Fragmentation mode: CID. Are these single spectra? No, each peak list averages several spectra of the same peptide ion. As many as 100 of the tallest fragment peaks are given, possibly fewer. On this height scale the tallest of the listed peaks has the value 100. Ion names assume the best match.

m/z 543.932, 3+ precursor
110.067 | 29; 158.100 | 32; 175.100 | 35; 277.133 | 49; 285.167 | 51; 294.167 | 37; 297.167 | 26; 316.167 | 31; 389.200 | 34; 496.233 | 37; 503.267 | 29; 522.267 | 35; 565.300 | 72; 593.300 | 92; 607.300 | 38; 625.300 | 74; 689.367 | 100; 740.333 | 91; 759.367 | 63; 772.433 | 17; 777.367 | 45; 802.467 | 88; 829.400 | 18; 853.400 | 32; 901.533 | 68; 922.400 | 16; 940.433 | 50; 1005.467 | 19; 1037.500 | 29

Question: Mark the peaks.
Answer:
110.067	a1
277.133	b2-NH3
294.167	b2
316.167	y3-NH3
389.200	b7 2+
496.233	y4
503.267	b9 2+
522.267	b4
565.300	a5
593.300	b5
607.300	y5-H2O
625.300	y5
740.333	y6
759.367	b7-H2O
777.367	b7
853.400	y7
922.400	y8-H2O
940.433	y8
1005.467	b9
1037.500	y9

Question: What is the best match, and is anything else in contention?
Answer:
- HRPMAPSIDEYTGR [99%]

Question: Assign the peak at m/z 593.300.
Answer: The signal at m/z 593.300 is annotated b5: the first 5 residues (HRPMA), charge 1+.